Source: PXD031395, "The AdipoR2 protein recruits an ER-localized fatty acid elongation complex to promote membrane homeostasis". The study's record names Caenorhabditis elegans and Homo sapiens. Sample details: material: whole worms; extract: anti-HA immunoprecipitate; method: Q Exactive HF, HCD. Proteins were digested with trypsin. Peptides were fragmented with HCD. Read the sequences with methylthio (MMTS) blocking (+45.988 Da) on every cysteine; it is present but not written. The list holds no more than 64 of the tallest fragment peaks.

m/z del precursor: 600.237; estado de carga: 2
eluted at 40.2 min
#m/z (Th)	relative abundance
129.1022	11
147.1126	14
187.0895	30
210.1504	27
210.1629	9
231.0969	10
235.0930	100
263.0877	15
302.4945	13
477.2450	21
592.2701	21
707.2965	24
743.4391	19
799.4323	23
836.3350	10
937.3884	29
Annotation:
- y1 +K, 147.1126
- y4 +GSW, 477.2450
- y5 +N[Deamidated], 592.2701
- y6 +D, 707.2965
- y7 +E, 836.3350
- y8 +T, 937.3884
- b2 +CL, 263.0877
- y1-H2O, 129.1022
- a2, 235.0930
- internal TE, 231.0969
Best match: CLTEDN[Deamidated]GSWK (0.98)
PTMs: deamidation on N6 | Formula: C49H74N12O19S2 | Calculated monoisotopic mass: 1198.4635 Da | Matched intensity: 68% | Bond coverage: 6 of 9 | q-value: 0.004 | Measured neutral mass: 1198.459 Da